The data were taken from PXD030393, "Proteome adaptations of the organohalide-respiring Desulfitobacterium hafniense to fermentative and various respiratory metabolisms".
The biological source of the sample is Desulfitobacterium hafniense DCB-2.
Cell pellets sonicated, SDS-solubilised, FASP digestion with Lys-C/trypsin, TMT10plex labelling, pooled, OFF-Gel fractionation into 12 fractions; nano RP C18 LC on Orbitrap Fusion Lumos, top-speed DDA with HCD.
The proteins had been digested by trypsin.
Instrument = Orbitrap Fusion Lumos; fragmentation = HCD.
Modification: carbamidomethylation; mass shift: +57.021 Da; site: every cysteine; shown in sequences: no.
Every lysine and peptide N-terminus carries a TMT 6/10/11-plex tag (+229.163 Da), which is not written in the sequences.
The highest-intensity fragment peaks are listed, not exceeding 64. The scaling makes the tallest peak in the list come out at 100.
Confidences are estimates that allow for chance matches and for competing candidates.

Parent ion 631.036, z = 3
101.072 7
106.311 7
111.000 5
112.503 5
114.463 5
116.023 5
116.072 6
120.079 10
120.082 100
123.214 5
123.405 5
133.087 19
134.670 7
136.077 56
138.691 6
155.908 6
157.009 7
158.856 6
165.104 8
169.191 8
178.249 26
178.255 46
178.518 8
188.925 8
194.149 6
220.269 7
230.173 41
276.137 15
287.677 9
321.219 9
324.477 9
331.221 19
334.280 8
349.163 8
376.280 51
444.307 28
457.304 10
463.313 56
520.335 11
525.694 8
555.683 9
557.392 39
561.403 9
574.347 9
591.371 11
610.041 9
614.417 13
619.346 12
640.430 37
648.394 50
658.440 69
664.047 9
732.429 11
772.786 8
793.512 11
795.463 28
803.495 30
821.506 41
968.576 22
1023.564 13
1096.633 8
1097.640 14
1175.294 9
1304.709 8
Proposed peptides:
#1 TLLTYFQFGQSK, probability 99%
Modified residues: only the fixed ones | Chemical formula: C84[13C]8H141N17[15N]2O23 | Monoisotopic mass: 1890.0657 Da | Cleavages seen: 11 of 11 | Neutral mass: 1890.086 Da | Residues the ladder does not order: none
Peaks accounted for: 120.082 is immonium F; 658.440 is b4+; 463.313 is y2+; 136.077 is immonium Y; 376.280 is y1+; 648.394 is y4+; 230.173 is intact tag; 821.506 is b5+; 557.392 is b3+; 640.430 is b4-H2O+; 803.495 is b5-H2O+; 444.307 is b2+; 795.463 is y5+; 968.576 is b6+; 331.221 is b1+; 276.137 is int. FQ; 591.371 is y3+; 793.512 is a5+; 574.347 is y3-NH3+; 287.677 is y3-NH3++; 1096.633 is b7+; 101.072 is immonium Q